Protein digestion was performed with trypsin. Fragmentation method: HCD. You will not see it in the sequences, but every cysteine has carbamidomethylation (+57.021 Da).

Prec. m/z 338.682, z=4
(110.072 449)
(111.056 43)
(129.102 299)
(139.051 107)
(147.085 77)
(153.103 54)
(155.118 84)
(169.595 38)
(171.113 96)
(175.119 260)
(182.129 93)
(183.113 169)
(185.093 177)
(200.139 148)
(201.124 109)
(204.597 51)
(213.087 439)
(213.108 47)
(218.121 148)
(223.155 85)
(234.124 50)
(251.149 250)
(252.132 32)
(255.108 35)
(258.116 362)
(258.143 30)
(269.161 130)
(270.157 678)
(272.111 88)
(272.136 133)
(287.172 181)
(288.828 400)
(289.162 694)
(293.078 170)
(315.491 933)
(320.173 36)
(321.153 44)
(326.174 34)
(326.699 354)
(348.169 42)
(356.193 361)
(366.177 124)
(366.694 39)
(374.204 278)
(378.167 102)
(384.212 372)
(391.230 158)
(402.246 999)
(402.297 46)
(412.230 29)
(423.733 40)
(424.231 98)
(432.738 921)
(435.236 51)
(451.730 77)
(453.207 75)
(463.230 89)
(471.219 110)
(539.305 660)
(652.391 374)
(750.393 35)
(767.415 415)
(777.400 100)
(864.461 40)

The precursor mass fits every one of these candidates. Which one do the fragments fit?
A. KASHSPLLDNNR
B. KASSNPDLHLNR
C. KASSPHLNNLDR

B

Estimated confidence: 0.99
Matched peaks: 110.072 -> imm(H), 175.119 -> y1, 182.129 -> b2-H2O, 183.113 -> b2-NH3, 185.093 -> PD-CO internal, 200.139 -> b2, 213.087 -> PD internal, 223.155 -> LH-CO internal, 251.149 -> LH internal, 269.161 -> b3-H2O, 270.157 -> y4++, 272.136 -> y2-NH3, 287.172 -> b3, 288.828 -> y7+++, 289.162 -> y2, 326.174 -> PDL internal, 326.699 -> y5++, 356.193 -> b4-H2O, 366.177 -> DLH internal, 374.204 -> b4, 384.212 -> y6++, 402.246 -> y3, 423.733 -> y7-H2O++, 432.738 -> y7++, 463.230 -> PDLH internal, 471.219 -> b5-NH3, 539.305 -> y4, 652.391 -> y5, 750.393 -> y6-NH3, 767.415 -> y6, 864.461 -> y7